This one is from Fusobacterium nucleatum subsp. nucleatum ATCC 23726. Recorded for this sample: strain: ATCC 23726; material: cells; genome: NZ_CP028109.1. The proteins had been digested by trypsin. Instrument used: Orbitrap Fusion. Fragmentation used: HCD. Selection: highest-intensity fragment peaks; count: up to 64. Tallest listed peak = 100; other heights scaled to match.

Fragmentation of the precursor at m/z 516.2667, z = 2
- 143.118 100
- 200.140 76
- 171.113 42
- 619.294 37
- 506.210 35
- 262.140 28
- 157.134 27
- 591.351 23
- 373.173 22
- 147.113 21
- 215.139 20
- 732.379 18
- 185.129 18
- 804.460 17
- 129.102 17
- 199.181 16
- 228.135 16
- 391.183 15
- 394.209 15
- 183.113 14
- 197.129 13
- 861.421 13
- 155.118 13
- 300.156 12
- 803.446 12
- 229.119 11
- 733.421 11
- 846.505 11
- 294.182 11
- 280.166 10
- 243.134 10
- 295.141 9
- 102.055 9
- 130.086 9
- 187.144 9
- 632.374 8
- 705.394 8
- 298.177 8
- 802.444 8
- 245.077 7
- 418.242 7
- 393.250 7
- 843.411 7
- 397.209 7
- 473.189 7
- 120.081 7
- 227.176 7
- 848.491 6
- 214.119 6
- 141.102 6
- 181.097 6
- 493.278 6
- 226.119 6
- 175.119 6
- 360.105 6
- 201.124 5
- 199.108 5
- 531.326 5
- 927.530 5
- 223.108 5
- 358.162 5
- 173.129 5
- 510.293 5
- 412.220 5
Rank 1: GLEILDEDK
Certainty: high
Modified residues: none; Chemical formula: C44H74N10O18; Precursor mass error: +0.6 ppm; Explained intensity: 44%; Bond coverage: 7 of 8; Protein match: Tetratricopeptide repeat protein (HMPREF0397_0477, D5RB92); Precursor neutral mass: 1030.519 Da; Residues whose order the peaks leave open: G1-L2
Peak assignments:
m/z 147.113: y1+
m/z 262.140: y2+
m/z 391.183: y3+
m/z 506.210: y4+
m/z 619.294: y5+
m/z 732.379: y6+
m/z 861.421: y7+
m/z 171.113: b2+
m/z 300.156: b3+
m/z 129.102: y1-H2O+
m/z 130.086: y1-NH3+
m/z 373.173: y3-H2O+
m/z 843.411: y7-H2O+
m/z 143.118: a2+
m/z 358.162: internal LDE
m/z 360.105: internal DED
m/z 473.189: internal LDED
m/z 102.055: immonium E
Probable second peptide in the scan: NIVNPTVFK/2 at m/z 516.30, with b2+ 228.135, y2+ 294.182, y3+ 393.250, y5+ 591.351, y6+ 705.394, y7+ 804.460